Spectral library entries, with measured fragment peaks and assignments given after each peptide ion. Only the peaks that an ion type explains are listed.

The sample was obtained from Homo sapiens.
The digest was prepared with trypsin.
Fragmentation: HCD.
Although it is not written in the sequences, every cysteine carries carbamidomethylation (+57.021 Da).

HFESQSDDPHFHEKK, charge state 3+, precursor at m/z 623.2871
	110.072	428 <imm(H)>
	129.102	258 <y1-H2O>
	130.086	111 <y1-NH3>
	147.113	200 <y1>
	235.121	139 <PH internal>
	257.140	206 <a2>
	275.208	166 <y2>
	285.135	354 <b2>
	396.166	110 <b3-H2O>
	413.223	137 <y6++>
	414.177	134 <b3>
	452.743	152 <y7-H2O++>
	461.748	999 <y7++>
	524.289	96 <y4-NH3>
	648.291	105 <PHFHE internal>
	688.379	187 <y5>
	732.799	79 <b12++>
	792.361	126 <y13++>
	797.317	114 <b13++>
	825.431	80 <y6>
	831.324	153 <b7>
	865.884	158 <y14++>
	922.489	125 <y7>
	946.354	802 <b8>
How sure: 0.99